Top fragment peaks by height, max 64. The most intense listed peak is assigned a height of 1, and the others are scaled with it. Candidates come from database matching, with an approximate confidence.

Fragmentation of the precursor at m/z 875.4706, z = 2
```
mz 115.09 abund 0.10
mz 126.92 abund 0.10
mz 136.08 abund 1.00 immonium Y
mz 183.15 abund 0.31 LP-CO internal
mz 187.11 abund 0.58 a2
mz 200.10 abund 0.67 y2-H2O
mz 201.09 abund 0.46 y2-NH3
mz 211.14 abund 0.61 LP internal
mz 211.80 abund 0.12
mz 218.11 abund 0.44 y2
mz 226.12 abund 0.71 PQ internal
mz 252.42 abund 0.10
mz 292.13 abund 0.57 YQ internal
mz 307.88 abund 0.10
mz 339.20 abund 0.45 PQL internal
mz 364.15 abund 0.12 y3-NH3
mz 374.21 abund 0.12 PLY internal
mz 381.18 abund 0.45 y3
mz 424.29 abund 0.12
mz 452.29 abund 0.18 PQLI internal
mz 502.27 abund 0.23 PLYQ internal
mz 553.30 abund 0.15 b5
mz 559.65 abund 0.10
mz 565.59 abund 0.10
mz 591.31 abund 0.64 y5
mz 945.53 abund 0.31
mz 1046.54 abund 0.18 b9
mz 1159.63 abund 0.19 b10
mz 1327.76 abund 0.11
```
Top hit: DVPQLIWHGLPLYQA
Probability correct: 90%
Precursor mass error: +0.9 ppm | Share of listed intensity explained: 87% | Cleavages seen: 5 of 14 | Protein match: Pyruvate dehydrogenase E1 component subunit alpha (pdhA, P21881) | Taxon: Bacillus subtilis | Neutral mass: 1748.927 Da | Order taken from the database: D1-L5, I6-G9, P11-L12, Q14-A15

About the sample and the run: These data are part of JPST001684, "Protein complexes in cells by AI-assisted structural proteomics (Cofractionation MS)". The sample originates from Bacillus subtilis subsp. subtilis str. 168. Proteins were subjected to digestion with trypsin. The mass spectrometer was Q Exactive.